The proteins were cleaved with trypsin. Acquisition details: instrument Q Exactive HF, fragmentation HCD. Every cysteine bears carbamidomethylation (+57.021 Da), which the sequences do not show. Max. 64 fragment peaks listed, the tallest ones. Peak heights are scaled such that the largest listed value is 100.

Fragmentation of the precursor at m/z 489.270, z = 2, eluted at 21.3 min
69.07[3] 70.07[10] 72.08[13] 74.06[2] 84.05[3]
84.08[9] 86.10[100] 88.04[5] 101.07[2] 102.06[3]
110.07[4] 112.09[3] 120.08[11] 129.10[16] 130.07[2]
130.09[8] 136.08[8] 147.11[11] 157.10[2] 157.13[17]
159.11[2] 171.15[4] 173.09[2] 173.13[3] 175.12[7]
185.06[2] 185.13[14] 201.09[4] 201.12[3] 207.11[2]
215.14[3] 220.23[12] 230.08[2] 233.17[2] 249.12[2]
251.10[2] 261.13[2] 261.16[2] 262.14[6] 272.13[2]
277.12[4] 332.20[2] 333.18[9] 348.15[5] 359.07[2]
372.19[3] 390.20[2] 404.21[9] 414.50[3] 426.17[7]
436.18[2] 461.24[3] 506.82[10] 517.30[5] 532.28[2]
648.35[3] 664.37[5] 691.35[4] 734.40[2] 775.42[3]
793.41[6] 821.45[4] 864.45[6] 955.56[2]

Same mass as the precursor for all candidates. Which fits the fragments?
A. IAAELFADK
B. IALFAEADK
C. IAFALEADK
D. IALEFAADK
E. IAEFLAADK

E fits best. Number of matched b and y ions: 6 for A, 6 for B, 7 for C, 7 for D and 10 for E.

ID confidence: secure, 99%
Assignments: 84.05 [imm(E-H2O)] | 84.08 [imm(K-NH3)] | 86.10 [imm(L/I)] | 88.04 [imm(D)] | 102.06 [imm(E)] | 120.08 [imm(F)] | 129.10 [y1-H2O+] | 130.09 [y1-NH3+] | 147.11 [y1+] | 157.13 [a2+] | 173.09 [int. AE-CO] | 185.13 [b2+] | 201.09 [int. AE] | 233.17 [int. FL-CO] | 249.12 [int. EF-CO] | 261.16 [int. FL] | 262.14 [y2+] | 277.12 [int. EF] | 332.20 [int. FLA] | 333.18 [y3+] | 348.15 [int. AEF] | 372.19 [int. EFL-H2O] | 390.20 [int. EFL] | 404.21 [y4+] | 461.24 [b4+] | 517.30 [y5+] | 664.37 [y6+] | 793.41 [y7+] | 864.45 [y8+]